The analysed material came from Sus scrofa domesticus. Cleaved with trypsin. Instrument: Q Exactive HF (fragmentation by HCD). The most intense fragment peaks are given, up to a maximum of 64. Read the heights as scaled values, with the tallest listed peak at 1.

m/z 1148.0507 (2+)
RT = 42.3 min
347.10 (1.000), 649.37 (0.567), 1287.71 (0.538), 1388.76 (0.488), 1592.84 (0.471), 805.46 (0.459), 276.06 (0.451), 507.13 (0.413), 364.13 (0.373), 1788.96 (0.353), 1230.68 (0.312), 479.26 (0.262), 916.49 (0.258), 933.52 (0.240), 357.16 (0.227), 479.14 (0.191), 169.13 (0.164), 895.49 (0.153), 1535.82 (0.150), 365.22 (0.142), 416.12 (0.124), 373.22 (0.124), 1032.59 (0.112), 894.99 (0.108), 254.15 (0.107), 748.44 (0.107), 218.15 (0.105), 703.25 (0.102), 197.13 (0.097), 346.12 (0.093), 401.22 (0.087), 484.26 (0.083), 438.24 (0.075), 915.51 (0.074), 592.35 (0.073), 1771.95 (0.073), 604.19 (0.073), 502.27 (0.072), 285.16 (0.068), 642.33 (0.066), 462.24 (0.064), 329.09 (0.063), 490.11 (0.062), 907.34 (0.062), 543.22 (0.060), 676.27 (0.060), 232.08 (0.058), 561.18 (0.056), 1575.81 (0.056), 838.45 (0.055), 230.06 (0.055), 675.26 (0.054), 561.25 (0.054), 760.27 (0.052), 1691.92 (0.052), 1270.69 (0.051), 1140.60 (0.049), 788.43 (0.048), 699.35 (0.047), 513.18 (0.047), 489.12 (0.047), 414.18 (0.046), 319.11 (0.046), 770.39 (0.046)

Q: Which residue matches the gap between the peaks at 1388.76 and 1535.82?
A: Observed difference: 147.06. Matching residue: phenylalanine (F). Residue mass: 147.07.

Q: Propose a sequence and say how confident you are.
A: C[+57.0215]DAC[+57.0215]PVGFTGPTVQGVGINFAK
Match probability: 0.99

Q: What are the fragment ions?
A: {"218.15": "y2", "365.22": "y3", "479.26": "y4", "592.35": "y5", "649.37": "y6", "748.44": "y7", "805.46": "y8", "933.52": "y9", "1032.59": "y10", "1230.68": "y12", "1287.71": "y13", "1388.76": "y14", "1535.82": "y15", "1592.84": "y16", "1691.92": "y17", "1788.96": "y18", "894.99": "y18^2", "276.06": "b2", "347.10": "b3", "507.13": "b4", "604.19": "b5", "703.25": "b6", "760.27": "b7", "907.34": "b8", "462.24": "y4-NH3", "788.43": "y8-NH3", "916.49": "y9-NH3", "1270.69": "y13-NH3", "1575.81": "y16-NH3", "329.09": "b3-H2O", "489.12": "b4-H2O", "319.11": "a3", "479.14": "a4", "675.26": "a6", "169.13": "int. PV-CO", "197.13": "int. PV", "232.08": "int. AC[+57.0215]", "254.15": "int. PVG", "285.16": "int. VQG", "357.16": "int. C[+57.0215]PV", "401.22": "int. PVGF", "414.18": "int. C[+57.0215]PVG", "502.27": "int. PVGFT", "895.49": "y18^2 isotope"}

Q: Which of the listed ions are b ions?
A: b2, b3, b4, b5, b6, b7 and b8.

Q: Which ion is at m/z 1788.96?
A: At m/z 1788.96: y18, corresponding to the last 18 residues (PVGFTGPTVQGVGINFAK), charge 1+.

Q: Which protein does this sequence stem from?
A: Thrombospondin-4 (THBS4, A0A8D1EN72), residues 372 to 393; number of other genes with the same peptide: 1.